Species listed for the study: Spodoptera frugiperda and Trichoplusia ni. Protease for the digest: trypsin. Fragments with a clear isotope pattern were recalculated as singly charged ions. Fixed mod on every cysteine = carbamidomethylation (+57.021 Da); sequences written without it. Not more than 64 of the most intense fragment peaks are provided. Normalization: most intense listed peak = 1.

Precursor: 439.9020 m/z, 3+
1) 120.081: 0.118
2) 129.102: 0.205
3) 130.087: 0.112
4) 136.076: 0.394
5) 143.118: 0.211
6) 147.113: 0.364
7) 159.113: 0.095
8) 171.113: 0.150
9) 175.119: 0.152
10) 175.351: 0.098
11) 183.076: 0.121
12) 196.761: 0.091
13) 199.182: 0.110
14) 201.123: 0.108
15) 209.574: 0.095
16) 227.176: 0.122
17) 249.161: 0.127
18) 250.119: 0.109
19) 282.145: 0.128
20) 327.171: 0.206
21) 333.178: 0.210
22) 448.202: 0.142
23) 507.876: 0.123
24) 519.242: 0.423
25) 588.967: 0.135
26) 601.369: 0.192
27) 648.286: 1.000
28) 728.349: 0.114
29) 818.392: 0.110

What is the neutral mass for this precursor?
By the relation M = (m/z − 1.00728) × 3, M is 1316.684 Da.

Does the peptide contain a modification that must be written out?
No, there is none to report.

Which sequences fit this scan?
- ILSSVGIEADGEK (0.99)

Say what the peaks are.
129.102 [y1-H2O], 130.087 [y1-NH3], 143.118 [int GI-CO], 147.113 [y1], 171.113 [int GI], 199.182 [a2], 201.123 [int LS], 227.176 [b2], 333.178 [y3], 448.202 [y4], 519.242 [y5], 648.286 [y6], 818.392 [y8]

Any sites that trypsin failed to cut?
Missed cleavages: none.

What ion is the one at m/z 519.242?
What appears at m/z 519.242 is y5, namely the last 5 residues (ADGEK), charge 1+.

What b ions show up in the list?
b2.